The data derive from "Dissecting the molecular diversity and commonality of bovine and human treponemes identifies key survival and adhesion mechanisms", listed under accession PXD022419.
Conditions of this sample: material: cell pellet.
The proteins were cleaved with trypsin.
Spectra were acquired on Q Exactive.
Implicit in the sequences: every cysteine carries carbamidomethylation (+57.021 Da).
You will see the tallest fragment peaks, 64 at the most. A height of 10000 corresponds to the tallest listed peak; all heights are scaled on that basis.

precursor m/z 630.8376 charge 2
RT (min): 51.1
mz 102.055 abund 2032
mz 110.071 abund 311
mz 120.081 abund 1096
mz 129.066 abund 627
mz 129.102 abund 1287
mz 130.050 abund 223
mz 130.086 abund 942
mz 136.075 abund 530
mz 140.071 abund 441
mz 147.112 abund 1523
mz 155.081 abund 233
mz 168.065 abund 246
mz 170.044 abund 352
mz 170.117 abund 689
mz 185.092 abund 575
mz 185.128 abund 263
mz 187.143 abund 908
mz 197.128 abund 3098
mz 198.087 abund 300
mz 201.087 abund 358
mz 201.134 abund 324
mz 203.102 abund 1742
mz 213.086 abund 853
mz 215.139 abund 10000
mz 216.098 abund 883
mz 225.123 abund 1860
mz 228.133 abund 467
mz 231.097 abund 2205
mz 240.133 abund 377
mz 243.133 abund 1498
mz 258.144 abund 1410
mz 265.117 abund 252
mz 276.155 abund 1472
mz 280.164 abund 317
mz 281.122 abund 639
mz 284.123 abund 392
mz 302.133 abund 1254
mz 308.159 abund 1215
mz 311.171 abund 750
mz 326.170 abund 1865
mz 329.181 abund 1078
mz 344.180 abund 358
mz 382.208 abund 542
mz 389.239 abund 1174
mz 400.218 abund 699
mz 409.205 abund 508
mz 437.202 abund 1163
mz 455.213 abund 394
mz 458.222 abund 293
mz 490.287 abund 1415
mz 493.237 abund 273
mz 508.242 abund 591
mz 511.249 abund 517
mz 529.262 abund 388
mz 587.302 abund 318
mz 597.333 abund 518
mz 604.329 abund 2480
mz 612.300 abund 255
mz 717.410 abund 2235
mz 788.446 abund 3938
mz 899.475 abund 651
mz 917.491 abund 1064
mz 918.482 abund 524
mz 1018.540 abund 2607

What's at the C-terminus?
That is lysine (K).

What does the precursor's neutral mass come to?
1259.661 Da; that is (m/z − 1.00728) times 2.

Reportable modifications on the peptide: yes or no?
No.

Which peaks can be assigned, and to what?
y(1) +K at 147.112 | y(2) +E at 276.155 | y(3) +L at 389.239 | y(4) +T at 490.287 | y(5) +N at 604.329 | y(6) +L at 717.410 | y(7) +A at 788.446 | y(8) +E at 917.491 | y(9) +T at 1018.540 | b(2) +EL at 243.133 | b(3) +T at 344.180 | y(1)-H2O at 129.102 | y(1)-NH3 at 130.086 | y(2)-H2O at 258.144 | y(5)-NH3 at 587.302 | y(8)-H2O at 899.475 | b(2)-H2O at 225.123 | b(3)-H2O at 326.170 | b(4)-H2O at 455.213 | a(1) at 102.055 | a(2) at 215.139 | int AL at 185.128 | int NT-H2O at 198.087 | int EA at 201.087 | int TE-CO at 203.102 | int TE-H2O at 213.086 | int NT at 216.098 | int LN at 228.133 | int TE at 231.097 | int TEA-H2O at 284.123 | int TEA at 302.133 | int LNT-H2O at 311.171 | int LNT at 329.181 | int ALNT at 400.218 | int NTLE at 458.222

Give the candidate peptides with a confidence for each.
ELTEALNTLEK, 99%

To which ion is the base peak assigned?
The peak at m/z 215.139 is the ion a(2), which here means the first 2 residues (EL), charge 1+, minus CO.

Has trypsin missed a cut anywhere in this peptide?
Missed cleavages: none.

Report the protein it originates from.
Phosphoenolpyruvate carboxykinase [GTP] (pckG, A0AA87NJW4, Treponema medium), residues 593 to 603.

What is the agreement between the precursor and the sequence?
The expected m/z is 630.8377, making the error -0.2 ppm.